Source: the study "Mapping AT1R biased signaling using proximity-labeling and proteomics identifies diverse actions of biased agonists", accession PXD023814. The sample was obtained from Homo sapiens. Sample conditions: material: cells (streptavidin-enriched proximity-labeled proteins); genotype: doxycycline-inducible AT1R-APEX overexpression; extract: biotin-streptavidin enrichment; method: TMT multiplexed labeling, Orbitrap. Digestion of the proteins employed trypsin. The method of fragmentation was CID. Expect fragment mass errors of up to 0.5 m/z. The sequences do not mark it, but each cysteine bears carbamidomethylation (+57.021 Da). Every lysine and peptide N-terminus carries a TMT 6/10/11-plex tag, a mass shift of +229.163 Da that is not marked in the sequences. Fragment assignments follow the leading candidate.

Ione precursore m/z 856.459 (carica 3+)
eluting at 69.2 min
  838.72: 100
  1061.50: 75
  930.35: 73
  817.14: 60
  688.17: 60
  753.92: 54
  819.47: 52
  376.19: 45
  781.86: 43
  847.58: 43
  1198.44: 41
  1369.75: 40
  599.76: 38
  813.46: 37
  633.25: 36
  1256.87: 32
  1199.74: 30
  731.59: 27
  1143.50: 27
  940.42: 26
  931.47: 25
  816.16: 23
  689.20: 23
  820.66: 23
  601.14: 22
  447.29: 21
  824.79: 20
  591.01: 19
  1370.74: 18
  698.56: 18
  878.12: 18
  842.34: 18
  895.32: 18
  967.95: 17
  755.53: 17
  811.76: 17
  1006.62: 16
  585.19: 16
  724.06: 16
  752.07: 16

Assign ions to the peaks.
y5+ at 601.14, y6+ +S at 688.17, y7+ +E at 817.14, y8+ +L at 930.35, y9+ +M at 1061.50, y10+ +H at 1198.44, y10++ at 599.76, y15++ at 878.12, b3+ +LLE at 585.19, b5+ +ID at 813.46, b8+ +NSE at 1143.50, b10+ +LL at 1369.75, b11++ +H at 753.92, b12++ +M at 819.47, b14++ +LE at 940.42, y14-H2O++ at 811.76, b4+ or y18-H2O+++ at 698.56, y6+ 13C at 689.20, y8+ 13C at 931.47, b10+ 13C at 1370.74

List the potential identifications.
LLEIDNSELLHMLESPESLR [0.99]

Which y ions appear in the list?
y5, y6, y7, y8, y9, y10 and y15.

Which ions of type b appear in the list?
b3, b5, b8, b10, b11, b12 and b14.